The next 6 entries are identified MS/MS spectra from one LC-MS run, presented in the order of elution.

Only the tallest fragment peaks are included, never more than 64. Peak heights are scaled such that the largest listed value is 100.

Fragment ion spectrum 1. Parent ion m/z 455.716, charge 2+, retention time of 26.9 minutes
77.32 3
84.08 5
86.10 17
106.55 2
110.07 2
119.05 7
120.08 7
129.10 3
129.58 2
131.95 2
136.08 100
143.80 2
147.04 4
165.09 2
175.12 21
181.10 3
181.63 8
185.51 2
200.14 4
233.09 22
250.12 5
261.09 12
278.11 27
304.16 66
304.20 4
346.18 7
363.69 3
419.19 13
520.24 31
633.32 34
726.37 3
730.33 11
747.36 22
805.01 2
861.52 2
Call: YNITDER
Confidence: 0.99
Modifications: none
Theoretical neutral mass: 909.4192 Da
Share of listed intensity explained: 78%
Interpreted peaks: Imm-L/I 86.10 | Imm-Y 136.08 | y1+ 175.12 | a2+ 250.12 | b2-NH3+ 261.09 | b2+ 278.11 | y2+ 304.16 | y3+ 419.19 | y4+ 520.24 | y5+ 633.32 | y6-NH3+ 730.33 | y6+ 747.36

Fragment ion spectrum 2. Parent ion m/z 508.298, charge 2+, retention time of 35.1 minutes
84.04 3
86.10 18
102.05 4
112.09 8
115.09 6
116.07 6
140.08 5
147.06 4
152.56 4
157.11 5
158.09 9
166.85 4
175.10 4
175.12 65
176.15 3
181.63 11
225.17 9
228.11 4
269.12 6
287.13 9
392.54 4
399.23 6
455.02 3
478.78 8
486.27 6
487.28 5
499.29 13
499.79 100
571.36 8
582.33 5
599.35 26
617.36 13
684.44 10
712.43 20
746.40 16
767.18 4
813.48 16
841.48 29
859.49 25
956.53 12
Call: RIESLIER
Confidence: 0.99
Modifications: none
Theoretical neutral mass: 1014.5822 Da
Share of listed intensity explained: 79%
Interpreted peaks: Imm-E-H2O 84.04 | Imm-L/I 86.10 | Imm-E 102.05 | Imm-R-NH3 112.09 | y1-H2O+ 157.11 | y1-NH3+ 158.09 | y1+ 175.12 | y2-NH3+ 287.13 | b3+ 399.23 | b4+ 486.27 | parent-H2O++ 499.29 | parent-NH3++ 499.79 | a5+ 571.36 | b5-NH3+ 582.33 | b5+ 599.35 | y5+ 617.36 | b6+ 712.43 | y6+ 746.40 | a7+ 813.48 | b7+ 841.48 | y7+ 859.49

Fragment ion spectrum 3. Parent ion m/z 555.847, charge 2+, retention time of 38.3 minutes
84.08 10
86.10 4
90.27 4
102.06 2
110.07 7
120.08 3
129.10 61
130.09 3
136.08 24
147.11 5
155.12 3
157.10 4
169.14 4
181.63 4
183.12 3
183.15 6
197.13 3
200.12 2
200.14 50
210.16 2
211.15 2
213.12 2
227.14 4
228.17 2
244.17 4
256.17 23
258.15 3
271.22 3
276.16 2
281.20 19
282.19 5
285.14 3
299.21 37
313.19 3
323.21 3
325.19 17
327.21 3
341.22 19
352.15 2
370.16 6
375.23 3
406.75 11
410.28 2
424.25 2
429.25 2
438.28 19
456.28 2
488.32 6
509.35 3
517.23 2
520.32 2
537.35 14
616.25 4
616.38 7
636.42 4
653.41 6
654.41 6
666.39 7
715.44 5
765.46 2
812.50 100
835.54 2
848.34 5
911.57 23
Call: AKVPVQLVEK
Confidence: 0.99
Modifications: none
Theoretical neutral mass: 1109.6808 Da
Share of listed intensity explained: 74%
Interpreted peaks: Imm-K-NH3 84.08 | Imm-L/I 86.10 | Imm-E 102.06 | y1-H2O+ 129.10 | y1-NH3+ 130.09 | y1+ 147.11 | int. VP-CO 169.14 | b2-NH3+ 183.12 | int. VP 197.13 | b2+ 200.14 | int. KV 228.17 | y2-H2O+ 258.15 | a3+ 271.22 | y2+ 276.16 | b3-H2O+ 281.20 | b3-NH3+ 282.19 | b3+ 299.21 | int. PVQ 325.19 | int. VQL 341.22 | y3+ 375.23 | y7++ 406.75 | int. PVQL 438.28 | y8++ 456.28 | y4+ 488.32 | int. PVQLV 537.35 | y5+ 616.38 | int. PVQLVE 666.39 | y6+ 715.44 | y7+ 812.50 | y8+ 911.57

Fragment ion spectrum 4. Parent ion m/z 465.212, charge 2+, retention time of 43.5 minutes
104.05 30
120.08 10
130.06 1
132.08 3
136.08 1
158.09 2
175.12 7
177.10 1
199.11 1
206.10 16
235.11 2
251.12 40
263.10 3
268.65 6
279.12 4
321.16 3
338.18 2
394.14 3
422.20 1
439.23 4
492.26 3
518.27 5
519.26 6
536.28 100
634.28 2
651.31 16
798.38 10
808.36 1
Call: MFDPTYR
Confidence: 0.99
Modifications: none
Theoretical neutral mass: 928.4113 Da
Share of listed intensity explained: 91%
Interpreted peaks: Imm-M 104.05 | Imm-F 120.08 | Imm-Y 136.08 | y1-NH3+ 158.09 | y1+ 175.12 | int. PT 199.11 | int. FD-CO 235.11 | a2+ 251.12 | int. FD 263.10 | y4++ 268.65 | b2+ 279.12 | y2-NH3+ 321.16 | y2+ 338.18 | b3+ 394.14 | y3-NH3+ 422.20 | y3+ 439.23 | y4-H2O+ 518.27 | y4-NH3+ 519.26 | y4+ 536.28 | y5-NH3+ 634.28 | y5+ 651.31 | y6+ 798.38

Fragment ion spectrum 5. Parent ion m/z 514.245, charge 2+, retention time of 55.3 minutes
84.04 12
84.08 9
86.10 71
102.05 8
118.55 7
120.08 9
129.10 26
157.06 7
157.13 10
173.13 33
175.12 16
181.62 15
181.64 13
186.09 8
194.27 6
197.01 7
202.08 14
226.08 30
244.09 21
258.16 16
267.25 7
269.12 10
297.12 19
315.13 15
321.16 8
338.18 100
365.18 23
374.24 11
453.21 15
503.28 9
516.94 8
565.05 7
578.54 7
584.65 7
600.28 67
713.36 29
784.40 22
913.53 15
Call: ENAIFDYR
Confidence: 0.99
Modifications: none
Theoretical neutral mass: 1026.4771 Da
Share of listed intensity explained: 63%
Interpreted peaks: Imm-E-H2O 84.04 | Imm-L/I 86.10 | a1+ 102.05 | Imm-F 120.08 | y1+ 175.12 | int. NA 186.09 | b2-H2O+ 226.08 | b2+ 244.09 | b3-H2O+ 297.12 | b3+ 315.13 | y2-NH3+ 321.16 | y2+ 338.18 | y3+ 453.21 | y4+ 600.28 | y5+ 713.36 | y6+ 784.40

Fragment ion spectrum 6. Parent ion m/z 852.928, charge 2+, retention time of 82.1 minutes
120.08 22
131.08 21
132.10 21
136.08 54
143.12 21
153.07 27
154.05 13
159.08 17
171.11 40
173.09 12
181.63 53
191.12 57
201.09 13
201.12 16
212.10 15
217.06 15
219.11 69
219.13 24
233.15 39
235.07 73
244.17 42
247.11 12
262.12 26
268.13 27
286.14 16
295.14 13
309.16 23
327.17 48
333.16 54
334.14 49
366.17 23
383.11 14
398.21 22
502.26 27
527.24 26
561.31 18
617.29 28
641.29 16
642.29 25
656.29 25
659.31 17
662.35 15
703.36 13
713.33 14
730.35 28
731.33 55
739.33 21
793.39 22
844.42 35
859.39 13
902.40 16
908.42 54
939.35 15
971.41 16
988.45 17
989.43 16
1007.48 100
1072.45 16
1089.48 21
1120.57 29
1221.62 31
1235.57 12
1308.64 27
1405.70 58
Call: VAEPSTIVDMTGPYPK
Confidence: 0.99
Modifications: none
Theoretical neutral mass: 1703.8440 Da
Share of listed intensity explained: 31%
Interpreted peaks: Imm-Y 136.08 | a2+ 143.12 | b2+ 171.11 | y2+ 244.17 | y5+ 561.31 | y6+ 662.35 | y13++ 703.36 | y7+ 793.39 | parent-NH3++ 844.42 | y8+ 908.42 | y9+ 1007.48 | y10+ 1120.57 | y11+ 1221.62 | y12+ 1308.64 | y13+ 1405.70

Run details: This sample is of Arabidopsis thaliana origin. Sample conditions: genotype: DCS2 overexpression (YFP tag); treatment: immunoprecipitation bait DCS2 (YFP tag). Protease used: trypsin. Mass spectrometer Orbitrap Fusion, fragmentation HCD.